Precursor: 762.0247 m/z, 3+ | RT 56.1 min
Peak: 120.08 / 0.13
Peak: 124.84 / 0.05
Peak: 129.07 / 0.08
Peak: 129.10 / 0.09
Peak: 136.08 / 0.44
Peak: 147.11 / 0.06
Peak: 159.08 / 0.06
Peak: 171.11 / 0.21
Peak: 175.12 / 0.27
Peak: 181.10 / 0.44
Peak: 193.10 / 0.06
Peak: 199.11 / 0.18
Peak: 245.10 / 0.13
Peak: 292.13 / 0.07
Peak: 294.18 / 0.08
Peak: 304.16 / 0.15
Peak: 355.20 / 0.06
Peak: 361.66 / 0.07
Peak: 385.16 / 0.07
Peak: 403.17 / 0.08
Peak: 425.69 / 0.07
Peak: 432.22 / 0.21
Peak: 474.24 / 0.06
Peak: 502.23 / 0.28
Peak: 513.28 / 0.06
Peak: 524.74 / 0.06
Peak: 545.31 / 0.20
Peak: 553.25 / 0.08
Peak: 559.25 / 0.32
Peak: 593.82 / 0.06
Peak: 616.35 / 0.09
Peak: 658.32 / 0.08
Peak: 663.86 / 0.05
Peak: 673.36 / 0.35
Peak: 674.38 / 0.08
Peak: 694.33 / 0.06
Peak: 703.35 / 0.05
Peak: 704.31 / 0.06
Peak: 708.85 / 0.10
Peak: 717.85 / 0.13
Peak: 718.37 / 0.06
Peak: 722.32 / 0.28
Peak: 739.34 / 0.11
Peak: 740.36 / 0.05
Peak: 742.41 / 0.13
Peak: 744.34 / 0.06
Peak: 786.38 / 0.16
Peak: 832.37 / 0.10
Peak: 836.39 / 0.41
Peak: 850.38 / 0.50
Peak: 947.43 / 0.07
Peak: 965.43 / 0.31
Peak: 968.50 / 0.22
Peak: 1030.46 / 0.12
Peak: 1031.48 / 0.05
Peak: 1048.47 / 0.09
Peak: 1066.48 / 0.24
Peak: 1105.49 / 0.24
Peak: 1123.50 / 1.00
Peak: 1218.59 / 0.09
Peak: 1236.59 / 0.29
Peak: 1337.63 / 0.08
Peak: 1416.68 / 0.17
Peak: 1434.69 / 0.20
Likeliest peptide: M(+15.99)PSAVGYQPTLGTEM(+31.99)GALQER (confidence 90%)
Elemental formula: C95H154N26O35S2; Calculated monoisotopic mass: 2283.0511 Da; Precursor error: +0.5 ppm; Matched intensity: 83%; Cleavages seen: 18 of 20; Observed mass: 2283.052 Da; Residues whose order the peaks leave open: M1-P2, S3-A4
Explained peaks: 175.12 (y1), 304.16 (y2), 432.22 (y3), 545.31 (y4), 616.35 (y5), 673.36 (y6), 836.39 (y7), 965.43 (y8), 1066.48 (y9), 1123.50 (y10), 1236.59 (y11), 1337.63 (y12), 1434.69 (y13), 717.85 (y13²⁺), 245.10 (b2), 403.17 (b4), 502.23 (b5), 559.25 (b6), 722.32 (b7), 850.38 (b8), 947.43 (b9), 1048.47 (b10), 1218.59 (b12), 524.74 (y9-H2O²⁺), 1105.49 (y10-H2O), 553.25 (y10-H2O²⁺), 1416.68 (y13-H2O), 708.85 (y13-H2O²⁺), 181.10 (b2-CH4SO), 385.16 (b4-H2O), 658.32 (b7-CH4SO), 704.31 (b7-H2O), 786.38 (b8-CH4SO), 832.37 (b8-H2O), 1030.46 (b10-H2O), 474.24 (a5), 129.07 (int GA), 159.08 (int SA), 171.11 (int AV), 199.11 (int PT), 355.20 (int PSAV), 136.08 (imm. Y)

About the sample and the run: The study surveys histone post-translational modifications across brown algae and an outgroup to trace chromatin evolution. Histones from fertile gametophytes of several species were profiled by mass spectrometry to identify modifications, alongside ChIP-seq and RNA-seq. Experimental condition: organism: Undaria pinnatifida; medium: Provasoli enriched seawater; extract: acid-extracted histones, in-gel trypsin digest; method: Orbitrap Astral, data-dependent acquisition. Digestion of the proteins employed trypsin. The data were collected using HCD fragmentation.